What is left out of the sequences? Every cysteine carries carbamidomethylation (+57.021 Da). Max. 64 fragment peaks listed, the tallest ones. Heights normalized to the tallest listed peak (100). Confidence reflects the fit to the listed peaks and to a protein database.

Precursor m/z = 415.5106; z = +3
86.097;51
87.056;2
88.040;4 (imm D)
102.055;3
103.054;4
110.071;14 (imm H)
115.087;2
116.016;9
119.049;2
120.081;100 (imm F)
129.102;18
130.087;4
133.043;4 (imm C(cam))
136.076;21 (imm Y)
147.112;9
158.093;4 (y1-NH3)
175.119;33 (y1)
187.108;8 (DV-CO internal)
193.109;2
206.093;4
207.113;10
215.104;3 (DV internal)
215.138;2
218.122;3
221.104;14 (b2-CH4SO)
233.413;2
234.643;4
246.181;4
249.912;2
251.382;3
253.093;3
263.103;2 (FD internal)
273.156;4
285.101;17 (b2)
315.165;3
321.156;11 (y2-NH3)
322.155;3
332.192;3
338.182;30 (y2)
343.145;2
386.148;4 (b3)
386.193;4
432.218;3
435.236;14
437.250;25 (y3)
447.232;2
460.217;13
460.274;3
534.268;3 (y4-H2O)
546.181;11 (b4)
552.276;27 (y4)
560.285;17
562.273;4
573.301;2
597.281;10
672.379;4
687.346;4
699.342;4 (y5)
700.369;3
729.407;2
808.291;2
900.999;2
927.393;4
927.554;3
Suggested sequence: M[Oxidation]HTCFDVYR
Reliability: 0.99
Not ruled out: none close
Chemical formula: C53H77N15O16S2; Calculated monoisotopic mass: 1243.5114 Da; Error: -1.2 ppm; Share of listed intensity explained: 57%; Bond coverage: 7 of 8; Measured neutral mass: 1243.510 Da; Order not shown by the fragments: M1-H2

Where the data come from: This one is from Homo sapiens. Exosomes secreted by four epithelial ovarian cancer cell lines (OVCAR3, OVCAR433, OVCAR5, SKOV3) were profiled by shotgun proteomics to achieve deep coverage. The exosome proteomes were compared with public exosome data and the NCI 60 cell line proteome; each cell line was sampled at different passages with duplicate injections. Conditions of this sample: strain: SKOV3; material: exosomes from cell culture; health: epithelial ovarian cancer; method: Q Exactive LC-MS/MS. Enzyme used for proteolysis: trypsin. Fragmentation | HCD.